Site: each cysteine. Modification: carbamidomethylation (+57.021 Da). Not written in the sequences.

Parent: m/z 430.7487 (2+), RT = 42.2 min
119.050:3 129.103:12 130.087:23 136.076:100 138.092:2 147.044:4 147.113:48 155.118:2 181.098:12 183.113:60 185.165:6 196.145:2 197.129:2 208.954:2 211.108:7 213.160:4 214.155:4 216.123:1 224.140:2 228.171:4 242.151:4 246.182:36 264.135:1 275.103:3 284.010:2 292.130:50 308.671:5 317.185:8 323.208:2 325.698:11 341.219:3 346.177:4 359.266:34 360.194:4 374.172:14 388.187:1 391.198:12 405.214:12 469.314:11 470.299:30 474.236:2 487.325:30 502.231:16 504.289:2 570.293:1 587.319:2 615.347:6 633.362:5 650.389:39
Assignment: (-17.03)-QVYQIVK (confidence 0.99)
PTMs: cyclisation to pyroglutamate on the N-terminus | Chemical formula: C41H65N9O11 | Mass error: +2.9 ppm | Share of listed intensity explained: 91% | Backbone bonds with an ion: 5 of 6 | From protein: N-acetylneuraminate-9-phosphate synthase (NANS, Q9NR45) | Species: Homo sapiens | Measured neutral mass: 859.483 Da | Order not fixed by the main ion series: Q1-V2
Ion assignments: 136.076 Imm-Y, 183.113 a2, 292.130 int YQ, 147.113 y1, 650.389 y5, 246.182 y2, 359.266 y3, 470.299 y4-NH3, 487.325 y4, 130.087 y1-NH3, 502.231 b4, 374.172 b3, 129.103 y1-H2O, 405.214 int YQI, 391.198 int VYQ, 469.314 y4-H2O, 325.698 y5²⁺, 317.185 y5-NH3²⁺, 211.108 b2, 185.165 int IV-CO, 633.362 y5-NH3, 242.151 int QI, 214.155 int QI-CO, 228.171 y2-H2O, 213.160 int IV, 346.177 a3, 341.219 int QIV, 474.236 a4, 264.135 int YQ-CO

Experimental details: The sample was prepared from Homo sapiens. Proteins were proteolysed with trypsin. The experiment used HCD for fragmentation.